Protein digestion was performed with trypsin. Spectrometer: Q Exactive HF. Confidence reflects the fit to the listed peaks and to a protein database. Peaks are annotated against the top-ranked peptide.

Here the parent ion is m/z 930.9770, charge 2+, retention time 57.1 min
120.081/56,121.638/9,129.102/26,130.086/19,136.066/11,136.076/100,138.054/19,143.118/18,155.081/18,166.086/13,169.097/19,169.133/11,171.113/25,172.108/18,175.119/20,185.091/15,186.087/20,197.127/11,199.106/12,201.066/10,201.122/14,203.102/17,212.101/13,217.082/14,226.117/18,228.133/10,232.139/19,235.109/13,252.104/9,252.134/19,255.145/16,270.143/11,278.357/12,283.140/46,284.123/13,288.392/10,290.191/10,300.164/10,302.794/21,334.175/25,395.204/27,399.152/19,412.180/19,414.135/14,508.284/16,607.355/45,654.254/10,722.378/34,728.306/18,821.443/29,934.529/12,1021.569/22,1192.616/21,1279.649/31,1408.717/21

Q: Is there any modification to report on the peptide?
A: No modifications to list.

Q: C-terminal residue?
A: The residue is arginine (R).

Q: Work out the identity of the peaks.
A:
  175.119 y1+ +R
  232.139 y2+ +G
  395.204 y3+ +Y
  508.284 y4+ +L
  607.355 y5+ +V
  722.378 y6+ +D
  821.443 y7+ +V
  934.529 y8+ +L
  1021.569 y9+ +S
  1192.616 y11+ +GN
  1279.649 y12+ +S
  1408.717 y13+ +E
  171.113 b2+ +GL
  143.118 a2+
  283.140 internal PGQ
  334.175 internal LYG
  412.180 internal PGQE
  136.076 immonium Y

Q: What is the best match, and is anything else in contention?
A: GLPGQESGNSLVDVLYGR (99%)